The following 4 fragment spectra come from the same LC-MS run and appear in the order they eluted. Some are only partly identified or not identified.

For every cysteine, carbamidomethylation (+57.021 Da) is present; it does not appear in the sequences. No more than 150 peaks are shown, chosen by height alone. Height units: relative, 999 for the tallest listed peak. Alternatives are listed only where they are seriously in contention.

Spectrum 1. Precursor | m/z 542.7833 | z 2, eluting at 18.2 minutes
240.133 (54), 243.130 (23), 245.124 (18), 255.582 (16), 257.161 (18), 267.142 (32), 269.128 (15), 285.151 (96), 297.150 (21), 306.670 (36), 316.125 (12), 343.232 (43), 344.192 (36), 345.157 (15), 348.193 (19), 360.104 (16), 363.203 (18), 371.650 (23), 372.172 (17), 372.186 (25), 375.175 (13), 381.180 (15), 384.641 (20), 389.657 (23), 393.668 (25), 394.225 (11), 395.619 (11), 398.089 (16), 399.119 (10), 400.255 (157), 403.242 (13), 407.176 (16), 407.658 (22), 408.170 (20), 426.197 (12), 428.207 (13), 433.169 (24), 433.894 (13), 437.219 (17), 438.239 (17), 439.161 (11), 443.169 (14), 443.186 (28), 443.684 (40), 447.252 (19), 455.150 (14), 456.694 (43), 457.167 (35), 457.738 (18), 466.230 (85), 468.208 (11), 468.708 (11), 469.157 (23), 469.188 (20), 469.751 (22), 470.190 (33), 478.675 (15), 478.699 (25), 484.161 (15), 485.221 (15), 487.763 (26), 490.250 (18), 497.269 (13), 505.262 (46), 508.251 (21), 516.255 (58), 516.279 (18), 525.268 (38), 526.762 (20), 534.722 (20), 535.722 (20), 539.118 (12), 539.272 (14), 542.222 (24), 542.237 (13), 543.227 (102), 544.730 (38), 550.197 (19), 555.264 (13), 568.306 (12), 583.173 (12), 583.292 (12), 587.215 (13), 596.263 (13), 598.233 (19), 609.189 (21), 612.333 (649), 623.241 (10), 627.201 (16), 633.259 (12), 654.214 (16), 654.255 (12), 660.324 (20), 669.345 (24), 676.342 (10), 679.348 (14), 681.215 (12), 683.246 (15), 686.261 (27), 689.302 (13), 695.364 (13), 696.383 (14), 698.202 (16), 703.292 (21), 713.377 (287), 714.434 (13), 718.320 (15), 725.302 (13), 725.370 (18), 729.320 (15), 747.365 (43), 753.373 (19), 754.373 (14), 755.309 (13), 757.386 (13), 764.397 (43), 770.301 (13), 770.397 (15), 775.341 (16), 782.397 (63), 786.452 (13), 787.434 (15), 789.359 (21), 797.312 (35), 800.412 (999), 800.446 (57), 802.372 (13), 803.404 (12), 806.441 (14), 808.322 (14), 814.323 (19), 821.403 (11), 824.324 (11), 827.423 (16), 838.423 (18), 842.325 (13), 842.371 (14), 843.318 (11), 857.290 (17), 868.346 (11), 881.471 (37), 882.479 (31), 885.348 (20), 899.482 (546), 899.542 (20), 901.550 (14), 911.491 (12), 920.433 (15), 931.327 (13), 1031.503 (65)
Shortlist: {"GQVSTPDGPVK": 0.99}
Assignments:
- 343.23: y3
- 400.26: y4
- 612.33: y6
- 306.67: y6 2+
- 713.38: y7
- 800.41: y8
- 899.48: y9
- 285.15: b3
- 372.19: b4
- 497.27: y5-H2O
- 695.36: y7-H2O
- 782.40: y8-H2O
- 881.47: y9-H2O
- 505.26: y10-H2O 2+
- 267.14: b3-H2O
- 725.30: b8-NH3
- 257.16: a3
- 344.19: a4
- 466.23: internal PDGPV
- 882.48: y9-H2O isotope

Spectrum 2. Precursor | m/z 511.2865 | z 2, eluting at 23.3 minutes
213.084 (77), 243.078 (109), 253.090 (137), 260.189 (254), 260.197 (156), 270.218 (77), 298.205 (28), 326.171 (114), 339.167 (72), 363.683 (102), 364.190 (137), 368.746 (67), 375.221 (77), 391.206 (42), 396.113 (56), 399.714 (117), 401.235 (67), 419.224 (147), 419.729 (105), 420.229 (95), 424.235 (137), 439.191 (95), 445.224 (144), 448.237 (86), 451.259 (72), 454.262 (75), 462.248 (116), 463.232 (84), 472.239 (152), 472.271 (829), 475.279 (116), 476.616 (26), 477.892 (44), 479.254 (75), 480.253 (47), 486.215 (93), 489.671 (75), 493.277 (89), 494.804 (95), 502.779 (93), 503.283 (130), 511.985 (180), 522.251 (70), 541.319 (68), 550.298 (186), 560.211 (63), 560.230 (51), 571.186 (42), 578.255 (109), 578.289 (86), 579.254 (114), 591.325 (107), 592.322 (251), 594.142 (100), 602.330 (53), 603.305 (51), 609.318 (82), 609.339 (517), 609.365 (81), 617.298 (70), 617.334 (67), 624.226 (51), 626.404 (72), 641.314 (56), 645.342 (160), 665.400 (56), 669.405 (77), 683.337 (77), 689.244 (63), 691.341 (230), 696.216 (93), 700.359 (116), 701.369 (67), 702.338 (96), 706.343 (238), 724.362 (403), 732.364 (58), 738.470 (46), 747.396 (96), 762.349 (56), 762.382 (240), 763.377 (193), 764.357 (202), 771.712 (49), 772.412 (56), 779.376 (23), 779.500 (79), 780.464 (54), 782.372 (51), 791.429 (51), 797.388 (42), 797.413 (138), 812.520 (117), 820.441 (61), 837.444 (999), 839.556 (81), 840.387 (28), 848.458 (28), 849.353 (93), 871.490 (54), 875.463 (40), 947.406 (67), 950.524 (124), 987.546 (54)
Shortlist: {"AILDHPDIK": 0.99}
Assignments:
- 260.20: y2
- 375.22: y3
- 472.27: y4
- 609.34: y5
- 724.36: y6
- 837.44: y7
- 419.22: y7 2+
- 950.52: y8
- 550.30: b5
- 762.38: b7
- 875.46: b8
- 454.26: y4-H2O
- 591.33: y5-H2O
- 706.34: y6-H2O
- 270.22: a3
- 502.78: prec-NH3 2+
- 326.17: internal PDI
- 463.23: internal LDHP
- 419.73: y7 2+ isotope
- 420.23: y7 2+ 2nd isotope

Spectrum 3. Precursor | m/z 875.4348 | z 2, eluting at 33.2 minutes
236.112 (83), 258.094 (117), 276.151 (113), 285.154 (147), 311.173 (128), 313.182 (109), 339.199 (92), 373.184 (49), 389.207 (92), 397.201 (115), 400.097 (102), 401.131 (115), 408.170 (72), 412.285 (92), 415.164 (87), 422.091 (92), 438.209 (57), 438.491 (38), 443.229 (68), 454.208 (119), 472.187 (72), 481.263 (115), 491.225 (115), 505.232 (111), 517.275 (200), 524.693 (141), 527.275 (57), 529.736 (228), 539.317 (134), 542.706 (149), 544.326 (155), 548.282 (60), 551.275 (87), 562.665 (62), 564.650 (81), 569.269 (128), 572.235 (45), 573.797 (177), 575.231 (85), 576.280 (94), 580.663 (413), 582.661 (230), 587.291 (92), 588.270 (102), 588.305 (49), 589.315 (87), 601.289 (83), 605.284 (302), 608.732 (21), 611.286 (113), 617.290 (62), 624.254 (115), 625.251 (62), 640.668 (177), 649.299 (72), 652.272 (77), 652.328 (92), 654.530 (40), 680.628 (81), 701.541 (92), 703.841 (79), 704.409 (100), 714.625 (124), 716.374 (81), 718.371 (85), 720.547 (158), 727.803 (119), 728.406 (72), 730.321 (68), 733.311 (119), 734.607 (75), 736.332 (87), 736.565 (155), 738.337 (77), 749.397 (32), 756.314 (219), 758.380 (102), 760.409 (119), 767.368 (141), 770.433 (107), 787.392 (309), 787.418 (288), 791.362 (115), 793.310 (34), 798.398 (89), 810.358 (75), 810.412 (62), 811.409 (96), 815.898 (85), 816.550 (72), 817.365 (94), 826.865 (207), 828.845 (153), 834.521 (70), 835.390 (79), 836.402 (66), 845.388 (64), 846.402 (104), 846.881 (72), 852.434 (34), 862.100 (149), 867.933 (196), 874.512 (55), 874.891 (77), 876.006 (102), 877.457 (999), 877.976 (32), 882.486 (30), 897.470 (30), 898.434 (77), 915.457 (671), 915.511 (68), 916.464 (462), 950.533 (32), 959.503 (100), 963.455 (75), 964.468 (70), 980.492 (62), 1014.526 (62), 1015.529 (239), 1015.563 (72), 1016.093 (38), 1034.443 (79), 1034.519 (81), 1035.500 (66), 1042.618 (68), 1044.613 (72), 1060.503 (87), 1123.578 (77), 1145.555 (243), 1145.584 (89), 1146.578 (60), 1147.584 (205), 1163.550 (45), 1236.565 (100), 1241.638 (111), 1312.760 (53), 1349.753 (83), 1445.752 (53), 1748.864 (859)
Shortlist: {"AYAADLMVQAQADQVR": 0.70, "another sequence or form": 0.30}
Assignments:
- 517.28: y4
- 588.31: y5
- 716.37: y6
- 787.42: y7
- 915.46: y8
- 1014.53: y9
- 1145.58: y10
- 758.38: y14 2+
- 605.28: b6
- 736.33: b7
- 835.39: b8
- 963.46: b9
- 898.43: y8-NH3
- 1241.64: y11-NH3
- 587.29: b6-H2O
- 916.46: y8 isotope
- 1146.58: y10 isotope

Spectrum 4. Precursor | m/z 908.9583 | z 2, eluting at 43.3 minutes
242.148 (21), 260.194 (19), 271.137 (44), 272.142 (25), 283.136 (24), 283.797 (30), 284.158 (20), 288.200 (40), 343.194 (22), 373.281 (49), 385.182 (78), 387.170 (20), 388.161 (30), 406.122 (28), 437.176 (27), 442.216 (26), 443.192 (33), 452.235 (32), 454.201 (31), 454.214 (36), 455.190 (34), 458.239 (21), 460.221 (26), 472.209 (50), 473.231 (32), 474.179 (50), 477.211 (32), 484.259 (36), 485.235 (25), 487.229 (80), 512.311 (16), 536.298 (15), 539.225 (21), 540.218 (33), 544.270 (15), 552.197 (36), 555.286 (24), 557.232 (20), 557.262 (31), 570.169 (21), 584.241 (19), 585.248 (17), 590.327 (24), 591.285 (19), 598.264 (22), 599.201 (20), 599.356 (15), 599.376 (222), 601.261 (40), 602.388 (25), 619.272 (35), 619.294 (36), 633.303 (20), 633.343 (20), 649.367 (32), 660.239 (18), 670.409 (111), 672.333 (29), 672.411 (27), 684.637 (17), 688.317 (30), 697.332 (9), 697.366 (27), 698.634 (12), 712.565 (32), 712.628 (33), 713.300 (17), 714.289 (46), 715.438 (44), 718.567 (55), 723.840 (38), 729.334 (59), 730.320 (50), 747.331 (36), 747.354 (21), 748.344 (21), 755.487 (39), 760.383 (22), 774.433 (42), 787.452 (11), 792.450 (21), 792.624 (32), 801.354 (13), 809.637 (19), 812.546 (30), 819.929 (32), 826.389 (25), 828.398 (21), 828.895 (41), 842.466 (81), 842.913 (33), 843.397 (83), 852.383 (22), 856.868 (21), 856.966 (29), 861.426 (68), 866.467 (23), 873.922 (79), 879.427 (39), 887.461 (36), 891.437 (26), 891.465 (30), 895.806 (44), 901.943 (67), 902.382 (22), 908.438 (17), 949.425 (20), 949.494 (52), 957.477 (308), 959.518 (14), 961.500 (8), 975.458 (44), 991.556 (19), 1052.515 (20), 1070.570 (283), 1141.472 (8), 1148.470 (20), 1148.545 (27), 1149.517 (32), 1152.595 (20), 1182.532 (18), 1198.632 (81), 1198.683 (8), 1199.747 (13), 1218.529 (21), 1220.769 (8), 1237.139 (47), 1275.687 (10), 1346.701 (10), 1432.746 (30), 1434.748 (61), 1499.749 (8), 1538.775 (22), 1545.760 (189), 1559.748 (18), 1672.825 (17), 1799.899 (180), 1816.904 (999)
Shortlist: {"NGVNSFQIDGDAPELLK": 0.99}
Assignments:
- 260.19: y2
- 373.28: y3
- 599.38: y5
- 670.41: y6
- 842.47: y8
- 957.48: y9
- 1070.57: y10
- 1198.63: y11
- 1432.75: y13
- 271.14: b3
- 385.18: b4
- 472.21: b5
- 619.29: b6
- 747.33: b7
- 975.46: b9
- 1218.53: b12
- 842.91: y16-H2O 2+
- 454.20: b5-H2O
- 455.19: b5-NH3
- 601.26: b6-H2O
- 729.33: b7-H2O
- 730.32: b7-NH3
- 843.40: b8-NH3
- 591.29: a6
- 1816.90: prec
- 477.21: internal NSFQ

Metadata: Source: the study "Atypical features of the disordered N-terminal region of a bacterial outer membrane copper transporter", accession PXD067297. Material from Caulobacter vibrioides NA1000 was analysed. Sample conditions: strain: NA1000; medium: PYE. Enzyme: trypsin. Instrument = timsTOF Pro.